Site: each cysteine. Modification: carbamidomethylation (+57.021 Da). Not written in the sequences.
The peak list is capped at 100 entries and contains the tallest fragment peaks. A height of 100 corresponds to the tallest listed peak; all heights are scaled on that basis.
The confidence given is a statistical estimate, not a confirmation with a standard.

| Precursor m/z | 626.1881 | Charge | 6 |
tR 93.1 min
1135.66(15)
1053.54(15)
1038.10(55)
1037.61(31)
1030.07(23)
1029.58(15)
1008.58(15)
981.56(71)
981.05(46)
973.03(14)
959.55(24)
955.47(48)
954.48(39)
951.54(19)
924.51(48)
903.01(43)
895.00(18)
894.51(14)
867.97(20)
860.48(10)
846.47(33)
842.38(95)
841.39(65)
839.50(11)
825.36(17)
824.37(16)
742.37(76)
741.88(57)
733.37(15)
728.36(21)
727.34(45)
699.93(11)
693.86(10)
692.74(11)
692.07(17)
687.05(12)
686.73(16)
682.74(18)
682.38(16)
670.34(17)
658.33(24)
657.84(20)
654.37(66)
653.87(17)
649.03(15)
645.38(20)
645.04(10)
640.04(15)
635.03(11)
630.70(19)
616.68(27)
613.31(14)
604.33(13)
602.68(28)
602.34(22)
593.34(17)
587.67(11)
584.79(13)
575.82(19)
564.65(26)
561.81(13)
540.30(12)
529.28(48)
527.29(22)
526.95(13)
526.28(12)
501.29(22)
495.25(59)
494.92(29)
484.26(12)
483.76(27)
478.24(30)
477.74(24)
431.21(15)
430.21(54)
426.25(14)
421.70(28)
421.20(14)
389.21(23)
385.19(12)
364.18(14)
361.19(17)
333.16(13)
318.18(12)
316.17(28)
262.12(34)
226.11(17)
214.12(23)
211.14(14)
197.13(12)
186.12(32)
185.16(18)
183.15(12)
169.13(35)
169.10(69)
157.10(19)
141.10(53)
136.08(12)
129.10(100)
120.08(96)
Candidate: GVPLYRHIADLAGNKELILPVPAFNVINGGSHAGNK (0.90)
PTMs: none
Elemental formula: C170H271N49O47
Monoisotopic mass: 3751.0322 Da
Precursor error: +14.0 ppm
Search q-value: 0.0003
Order not shown by the fragments: G1-V2, P3-D10, L11-A12, N14-E16, P20-V21, P22-A23, F24-N25, G34-K36
Peak identities: imm(F) (120.08), a2+ (129.10), imm(Y) (136.08), b2+ (157.10), int PAF (316.17), y3+ (318.18), int AFN (333.16), int FNV (361.19), y8++ (364.18), y4+ (389.21), y9++ (421.20), int PAFN (430.21), y10++ (477.74), y15+++ (494.92), y5+ (526.28), y11++ (527.29), int PAFNV (529.28), b10++ (561.81), y6+ (613.31), b17+++ (616.68), b12++ (653.87), b18+++ (654.37), y13++ (657.84), y7+ (670.34), b13++ (682.38), b19+++ (692.07), y8+ (727.34), y15-NH3++ (733.37), y15++ (741.88), y9-NH3+ (824.37), y9+ (841.39), b16++ (867.97), b17++ (924.51), y10+ (954.48), b18++ (981.05), b18++ M+1 (981.56), b19++ (1037.61), y11+ (1053.54), b21++ (1135.66)

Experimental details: Organisms in this study: Anolis carolinensis and Pogona vitticeps. Sample details: material: back skin. The proteins were cleaved with trypsin. These are HCD spectra acquired on Orbitrap Exploris 480.